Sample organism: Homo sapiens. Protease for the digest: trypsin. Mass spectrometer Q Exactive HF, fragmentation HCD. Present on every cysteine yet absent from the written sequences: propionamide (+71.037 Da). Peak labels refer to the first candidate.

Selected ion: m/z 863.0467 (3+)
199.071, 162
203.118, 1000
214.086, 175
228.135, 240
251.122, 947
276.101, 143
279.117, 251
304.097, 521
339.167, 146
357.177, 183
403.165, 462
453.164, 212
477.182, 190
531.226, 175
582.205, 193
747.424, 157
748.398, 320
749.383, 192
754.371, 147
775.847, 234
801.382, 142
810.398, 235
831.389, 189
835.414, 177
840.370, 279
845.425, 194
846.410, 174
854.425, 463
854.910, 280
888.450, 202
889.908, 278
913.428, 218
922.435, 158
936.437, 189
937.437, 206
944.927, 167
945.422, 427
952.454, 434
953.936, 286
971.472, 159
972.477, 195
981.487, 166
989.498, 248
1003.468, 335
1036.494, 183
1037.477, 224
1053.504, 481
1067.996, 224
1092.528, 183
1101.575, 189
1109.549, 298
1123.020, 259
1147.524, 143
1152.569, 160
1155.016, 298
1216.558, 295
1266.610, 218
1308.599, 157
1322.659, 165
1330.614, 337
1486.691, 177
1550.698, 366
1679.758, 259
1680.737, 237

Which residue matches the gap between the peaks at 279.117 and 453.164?
gap=174.047; residue=cysteine (C) with propionamide; residue mass=174.046

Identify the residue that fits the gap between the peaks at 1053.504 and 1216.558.
The distance between the peaks is 163.054, which fits the residue mass of tyrosine (Y), 163.063.

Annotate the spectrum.
y7 (748.398); y9 (952.454); y10 (1053.504); y11 (1216.558); y12 (1330.614); y14 (1550.698); y14²⁺ (775.847); y15 (1679.758); y15²⁺ (840.370); y16²⁺ (889.908); y17²⁺ (953.936); y18²⁺ (1003.468); y19²⁺ (1067.996); y20²⁺ (1155.016); b2 (279.117); b3 (453.164); b4 (582.205); y10-CH4SO (989.498); y11-CH4SO (1152.569); y12-CH4SO (1266.610); y14-CH4SO (1486.691); y17-H2O²⁺ (944.927); y17-NH3²⁺ (945.422); y18-CH4SO²⁺ (971.472); y20-CH4SO²⁺ (1123.020); a2 (251.122); int. EVQ-H2O (339.167); int. EVQ (357.177); int. CEV (403.165); int. CEVQ (531.226)

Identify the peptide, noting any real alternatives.
FMCEVQVEGYNYTGM(ox)GNSTNKK [confident, 99%]

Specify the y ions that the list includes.
y7, y9, y10, y11, y12, y14, y15, y16, y17, y18, y19 and y20.

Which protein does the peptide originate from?
ATP-dependent RNA helicase A (DHX9, Q08211), residues 34 to 55.